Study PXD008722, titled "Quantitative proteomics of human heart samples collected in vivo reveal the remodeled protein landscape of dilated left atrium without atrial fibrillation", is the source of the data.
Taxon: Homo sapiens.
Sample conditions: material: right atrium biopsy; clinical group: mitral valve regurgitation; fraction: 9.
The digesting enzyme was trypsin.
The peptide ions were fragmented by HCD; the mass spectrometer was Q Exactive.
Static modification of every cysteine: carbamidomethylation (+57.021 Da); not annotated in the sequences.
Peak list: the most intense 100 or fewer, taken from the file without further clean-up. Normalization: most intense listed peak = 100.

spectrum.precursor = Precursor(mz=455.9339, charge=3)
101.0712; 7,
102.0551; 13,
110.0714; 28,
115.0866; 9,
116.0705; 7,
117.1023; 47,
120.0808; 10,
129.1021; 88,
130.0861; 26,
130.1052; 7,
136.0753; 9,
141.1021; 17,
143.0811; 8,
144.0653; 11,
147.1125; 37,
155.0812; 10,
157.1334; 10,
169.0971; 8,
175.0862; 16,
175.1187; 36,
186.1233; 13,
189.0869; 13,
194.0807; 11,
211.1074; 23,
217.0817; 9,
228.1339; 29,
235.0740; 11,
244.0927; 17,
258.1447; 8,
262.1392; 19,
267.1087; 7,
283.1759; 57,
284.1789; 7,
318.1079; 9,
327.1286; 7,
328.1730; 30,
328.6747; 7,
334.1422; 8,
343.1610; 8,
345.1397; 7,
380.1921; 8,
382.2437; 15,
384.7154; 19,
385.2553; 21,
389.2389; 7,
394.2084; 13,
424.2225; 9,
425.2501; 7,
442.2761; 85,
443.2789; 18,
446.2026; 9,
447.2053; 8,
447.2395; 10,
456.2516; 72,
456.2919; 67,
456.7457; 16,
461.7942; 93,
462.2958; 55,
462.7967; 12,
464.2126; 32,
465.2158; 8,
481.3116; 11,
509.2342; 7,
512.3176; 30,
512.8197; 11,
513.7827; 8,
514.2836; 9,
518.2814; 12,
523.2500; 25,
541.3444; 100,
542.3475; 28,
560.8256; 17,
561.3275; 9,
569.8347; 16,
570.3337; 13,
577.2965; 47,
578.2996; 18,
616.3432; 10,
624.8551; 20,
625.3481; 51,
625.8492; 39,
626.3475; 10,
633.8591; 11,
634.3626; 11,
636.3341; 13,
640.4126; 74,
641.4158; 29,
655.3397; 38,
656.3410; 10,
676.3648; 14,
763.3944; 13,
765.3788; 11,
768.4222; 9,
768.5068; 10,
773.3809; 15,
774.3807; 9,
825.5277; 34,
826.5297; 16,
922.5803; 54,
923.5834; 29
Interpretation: VQDTPGKVVGPIR (prob. 99%)
PTMs: none
Calculated mass: 1364.7776 Da
Error: +1.7 ppm
Explained intensity: 55%
Backbone bonds with an ion: 11 of 12
From protein: Titin (TTN, Q8WZ42)
Location: 28975-28987
Protein's organism: Homo sapiens
Observed mass: 1364.780 Da
Order not shown by the fragments: P11-I12
Fragment matches: 541.34 y5 | 461.79 y9(2+) | 442.28 y4 | 640.41 y6 | 283.18 int. PGK | 462.30 y9(2+) 13C | 922.58 y9 | 625.35 y12-17(2+) | 625.85 y12-17(2+) 13C | 175.12 y1 | 825.53 y8 | 512.32 y10(2+) | 228.13 b2 | 641.42 y6 13C | 923.58 y9 13C | 542.35 y5 13C | 523.25 b5-18 | 211.11 b2-17 | 385.26 y3 | 624.86 y12-18(2+) | 443.28 y4 13C | 560.83 y11-18(2+) | 244.09 int. QD | 569.83 y11(2+) | 826.53 y8 13C | 382.24 int. PGKV | 189.09 int. DT-28 | 186.12 int. GK | 570.33 y11(2+) 13C | 462.80 y9(2+) 13C2 | 633.86 y12(2+) | 481.31 int. PGKVV | 512.82 y10(2+) 13C | 634.36 y12(2+) 13C | 768.51 y7 | 626.35 y12-17(2+) 13C2 | 155.08 int. PG | 217.08 int. DT | 561.33 y11-18(2+) 13C | 343.16 b3 | 101.07 imm(Q) | 425.25 y4-17 | 327.13 int. QDT-18 | 284.18 int. PGK 13C | 345.14 int. QDT